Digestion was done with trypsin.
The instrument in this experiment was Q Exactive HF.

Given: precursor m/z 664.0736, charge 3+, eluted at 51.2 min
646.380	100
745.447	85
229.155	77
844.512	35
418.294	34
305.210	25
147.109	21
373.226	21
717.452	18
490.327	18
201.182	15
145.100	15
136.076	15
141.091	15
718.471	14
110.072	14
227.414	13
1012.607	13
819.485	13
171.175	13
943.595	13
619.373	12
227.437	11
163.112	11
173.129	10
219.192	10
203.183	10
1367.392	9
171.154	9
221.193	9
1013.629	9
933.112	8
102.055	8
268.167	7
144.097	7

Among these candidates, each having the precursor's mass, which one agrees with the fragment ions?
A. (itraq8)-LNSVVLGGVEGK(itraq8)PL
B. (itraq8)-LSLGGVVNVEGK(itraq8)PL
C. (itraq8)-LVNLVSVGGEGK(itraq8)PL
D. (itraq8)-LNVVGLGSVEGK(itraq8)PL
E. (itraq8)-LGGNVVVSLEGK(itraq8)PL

The answer is E.

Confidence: 0.99
Marked peaks: 229.155 y2 | 718.471 y4 | 418.294 b1 | 646.380 b4 | 745.447 b5 | 844.512 b6 | 943.595 b7 | 1012.607 b8-H2O | 717.452 a5 | 490.327 internal-GK(itraq8) | 619.373 internal-EGK(itraq8) | 102.055 imm(E) | 305.210 whole tag